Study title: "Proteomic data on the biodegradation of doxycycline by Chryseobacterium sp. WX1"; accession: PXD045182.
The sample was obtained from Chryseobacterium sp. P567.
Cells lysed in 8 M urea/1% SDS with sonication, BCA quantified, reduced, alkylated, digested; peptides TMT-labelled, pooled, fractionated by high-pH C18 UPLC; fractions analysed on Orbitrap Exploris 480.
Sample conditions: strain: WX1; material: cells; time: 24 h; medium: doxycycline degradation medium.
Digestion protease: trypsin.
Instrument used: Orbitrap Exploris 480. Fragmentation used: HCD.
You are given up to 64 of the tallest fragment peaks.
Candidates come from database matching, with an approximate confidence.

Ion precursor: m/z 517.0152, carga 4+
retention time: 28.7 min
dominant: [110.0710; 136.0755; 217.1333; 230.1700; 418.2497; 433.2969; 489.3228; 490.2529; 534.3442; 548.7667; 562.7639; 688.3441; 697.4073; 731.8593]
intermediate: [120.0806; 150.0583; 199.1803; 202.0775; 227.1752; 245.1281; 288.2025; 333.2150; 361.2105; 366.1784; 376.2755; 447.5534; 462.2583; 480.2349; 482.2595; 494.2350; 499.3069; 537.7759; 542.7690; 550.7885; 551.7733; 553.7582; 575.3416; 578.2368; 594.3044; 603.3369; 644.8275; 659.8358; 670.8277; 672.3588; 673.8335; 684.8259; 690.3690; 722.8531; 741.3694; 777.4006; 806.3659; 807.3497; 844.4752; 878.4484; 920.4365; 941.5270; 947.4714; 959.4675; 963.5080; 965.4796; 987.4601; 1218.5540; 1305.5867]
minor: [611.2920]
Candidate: unknown
Measured neutral mass: 2064.032 Da